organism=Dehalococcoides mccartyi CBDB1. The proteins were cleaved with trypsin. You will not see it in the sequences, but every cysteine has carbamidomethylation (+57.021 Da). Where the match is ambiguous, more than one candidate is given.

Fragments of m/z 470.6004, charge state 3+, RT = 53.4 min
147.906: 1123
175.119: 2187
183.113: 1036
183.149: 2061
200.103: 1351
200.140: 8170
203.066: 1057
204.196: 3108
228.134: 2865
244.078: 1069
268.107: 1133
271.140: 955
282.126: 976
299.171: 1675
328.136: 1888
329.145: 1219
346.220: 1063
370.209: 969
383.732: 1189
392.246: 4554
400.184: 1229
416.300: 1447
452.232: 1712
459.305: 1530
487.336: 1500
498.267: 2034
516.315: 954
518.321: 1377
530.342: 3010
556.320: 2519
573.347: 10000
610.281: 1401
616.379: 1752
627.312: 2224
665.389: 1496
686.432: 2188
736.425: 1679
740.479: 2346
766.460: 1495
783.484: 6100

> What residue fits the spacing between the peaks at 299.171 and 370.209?
The gap is 71.038, which matches alanine (A), residue mass 71.037.

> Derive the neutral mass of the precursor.
That works out to 1408.779 Da: (m/z − 1.00728) × 3.

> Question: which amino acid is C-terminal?
Arginine (R)

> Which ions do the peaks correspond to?
175.119 y1, 346.220 y2, 459.305 y3, 573.347 y4, 686.432 y5, 783.484 y6, 392.246 y6++, 556.320 y10++, 228.134 b2, 299.171 b3, 370.209 b4, 498.267 b6, 627.312 b7, 766.460 y6-NH3, 383.732 y6-NH3++, 610.281 b7-NH3, 200.140 a2, 200.103 AAG internal, 271.140 AAGA internal, 329.145 AGAE internal

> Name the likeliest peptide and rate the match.
1. NIAAGAEPINLK[Carbamyl]R, high, 90%

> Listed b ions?
b2, b3, b4, b6 and b7.

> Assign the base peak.
You are looking at y4 at m/z 573.347, which corresponds to the last 4 residues (NLKR), charge 1+.

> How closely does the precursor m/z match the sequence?
The calculated m/z is 470.6002, so the error is +0.5 ppm.

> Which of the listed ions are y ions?
y1, y2, y3, y4, y5, y6 and y10.